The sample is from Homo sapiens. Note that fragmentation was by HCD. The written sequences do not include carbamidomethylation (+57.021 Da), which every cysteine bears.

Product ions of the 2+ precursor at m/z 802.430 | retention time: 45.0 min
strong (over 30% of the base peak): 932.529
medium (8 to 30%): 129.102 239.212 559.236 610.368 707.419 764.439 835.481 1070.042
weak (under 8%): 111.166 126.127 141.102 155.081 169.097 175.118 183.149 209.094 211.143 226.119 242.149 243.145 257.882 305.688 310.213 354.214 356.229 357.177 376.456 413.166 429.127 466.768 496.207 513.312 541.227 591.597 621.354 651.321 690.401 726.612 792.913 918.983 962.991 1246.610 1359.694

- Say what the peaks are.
  175.12: y1 +R; 513.31: y4 +PQI; 610.37: y5 +P; 707.42: y6 +P; 764.44: y7 +G; 835.48: y8 +A; 932.53: y9 +P; 466.77: y9^2; 242.15: b2 +IQ; 357.18: b3 +D; 559.24: b5 +DS; 541.23: b5-H2O; 141.10: int(PA-CO); 155.08: int(GP); 169.10: int(PA); 183.15: int(LP-CO); 211.14: int(LP); 226.12: int(PQ)

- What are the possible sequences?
  IQDDSLPAGPPPQIR, 0.90

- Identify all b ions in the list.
  b2, b3 and b5.